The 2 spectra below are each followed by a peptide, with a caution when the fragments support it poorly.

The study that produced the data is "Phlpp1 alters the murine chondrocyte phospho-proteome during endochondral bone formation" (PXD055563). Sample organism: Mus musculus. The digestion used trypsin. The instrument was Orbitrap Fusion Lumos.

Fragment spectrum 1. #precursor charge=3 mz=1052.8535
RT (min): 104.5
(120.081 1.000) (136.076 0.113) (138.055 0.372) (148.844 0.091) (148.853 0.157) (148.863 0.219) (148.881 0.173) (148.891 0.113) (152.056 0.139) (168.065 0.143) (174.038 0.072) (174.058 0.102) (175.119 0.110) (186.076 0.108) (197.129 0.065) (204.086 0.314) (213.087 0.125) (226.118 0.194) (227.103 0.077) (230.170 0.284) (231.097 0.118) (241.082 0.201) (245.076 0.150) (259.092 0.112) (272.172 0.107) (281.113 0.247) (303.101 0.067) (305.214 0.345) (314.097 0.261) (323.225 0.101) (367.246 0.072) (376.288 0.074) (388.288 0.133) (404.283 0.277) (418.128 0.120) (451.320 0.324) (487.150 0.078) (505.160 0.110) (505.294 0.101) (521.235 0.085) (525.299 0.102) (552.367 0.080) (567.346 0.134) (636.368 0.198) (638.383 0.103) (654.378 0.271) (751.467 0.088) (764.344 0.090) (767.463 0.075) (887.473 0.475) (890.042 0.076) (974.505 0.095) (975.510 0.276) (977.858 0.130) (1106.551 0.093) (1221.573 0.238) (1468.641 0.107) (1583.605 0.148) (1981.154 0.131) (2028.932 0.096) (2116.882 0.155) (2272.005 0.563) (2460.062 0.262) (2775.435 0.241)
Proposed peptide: none found
Observed mass: 3155.539 Da

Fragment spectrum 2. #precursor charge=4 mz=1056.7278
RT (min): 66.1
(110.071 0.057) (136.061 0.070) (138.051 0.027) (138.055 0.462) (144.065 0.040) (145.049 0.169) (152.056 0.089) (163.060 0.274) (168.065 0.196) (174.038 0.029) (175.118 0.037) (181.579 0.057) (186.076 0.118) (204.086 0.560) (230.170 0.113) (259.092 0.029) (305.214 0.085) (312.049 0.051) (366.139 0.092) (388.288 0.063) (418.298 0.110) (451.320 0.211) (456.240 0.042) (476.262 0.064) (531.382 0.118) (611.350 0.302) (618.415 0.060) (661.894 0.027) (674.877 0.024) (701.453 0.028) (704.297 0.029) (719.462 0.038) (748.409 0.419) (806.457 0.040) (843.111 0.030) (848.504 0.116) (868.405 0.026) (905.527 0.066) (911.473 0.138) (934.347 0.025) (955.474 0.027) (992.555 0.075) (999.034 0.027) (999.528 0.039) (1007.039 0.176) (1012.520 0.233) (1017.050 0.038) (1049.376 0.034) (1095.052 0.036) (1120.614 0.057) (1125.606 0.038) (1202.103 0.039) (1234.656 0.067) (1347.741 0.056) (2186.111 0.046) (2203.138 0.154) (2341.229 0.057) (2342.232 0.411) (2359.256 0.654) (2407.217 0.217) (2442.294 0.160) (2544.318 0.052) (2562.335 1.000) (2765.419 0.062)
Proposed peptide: (tmtpro)-LLSTEGSQN(HexNAc2Hex9)ITYHC(cam)K(tmtpro)
Reliability: 0.90
Competing matches: -
Observed mass: 4222.882 Da
Peaks accounted for:
Y1 2562.34
Y0 2359.26
HexNAc oxonium 204.09
HexNAc fragment oxonium 138.06
y3 748.41
y2 611.35
y5 1012.52
y1 451.32
HexNAc-2H2O oxonium 168.07
y4 911.47
HexNAc-H2O oxonium 186.08
b2 531.38
b5 848.50
b1 418.30
HexHexNAc oxonium 366.14
cleaved tag 305.21
b7 992.56
b9 1234.66
b6 905.53
Y2 2765.42
b3 618.42
b8 1120.61
imm. H 110.07
b10 1347.74
y4^2+ 456.24
HexNAc fragment oxonium 144.07
y6 1125.61
b4 719.46
b4-H2O 701.45